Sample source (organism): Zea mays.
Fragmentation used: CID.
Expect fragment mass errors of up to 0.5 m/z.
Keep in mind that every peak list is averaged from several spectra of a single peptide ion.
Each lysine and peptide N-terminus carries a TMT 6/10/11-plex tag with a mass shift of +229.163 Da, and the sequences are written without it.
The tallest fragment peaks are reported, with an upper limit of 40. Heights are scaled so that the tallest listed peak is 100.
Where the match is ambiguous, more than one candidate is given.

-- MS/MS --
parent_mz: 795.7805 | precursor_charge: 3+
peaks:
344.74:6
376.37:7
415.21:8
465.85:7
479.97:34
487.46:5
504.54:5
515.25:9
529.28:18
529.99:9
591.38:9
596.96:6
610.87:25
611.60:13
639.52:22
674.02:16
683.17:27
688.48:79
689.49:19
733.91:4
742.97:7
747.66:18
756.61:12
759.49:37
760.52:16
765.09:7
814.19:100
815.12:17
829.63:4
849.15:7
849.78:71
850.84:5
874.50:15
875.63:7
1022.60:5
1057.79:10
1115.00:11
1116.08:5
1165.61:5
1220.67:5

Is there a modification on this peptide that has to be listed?
No modifications to list.

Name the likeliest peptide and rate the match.
KLEEVYGSFDAPSQK, probability 0.99

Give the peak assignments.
[(344.74, "y4^2"), (376.37, "y1"), (479.97, "b4^2"), (504.54, "y2"), (529.28, "b5^2"), (591.38, "y3"), (610.87, "b6^2"), (639.52, "b7^2"), (674.02, "b8-H2O^2"), (683.17, "b8^2"), (688.48, "y4"), (689.49, "y4 iso1"), (747.66, "b9-H2O^2"), (756.61, "b9^2"), (759.49, "y5"), (760.52, "y5 iso1"), (814.19, "b10^2"), (829.63, "b3"), (849.78, "b11^2"), (874.50, "y6"), (875.63, "y6 iso1"), (1057.79, "b5"), (1165.61, "y9"), (1220.67, "b6")]

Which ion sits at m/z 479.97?
m/z 479.97 is due to b4^2, that is, the first 4 residues (KLEE), charge 2+.

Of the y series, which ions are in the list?
y1, y2, y3, y4, y5, y6 and y9.

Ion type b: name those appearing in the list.
b3, b4, b5, b6, b7, b8, b9, b10 and b11.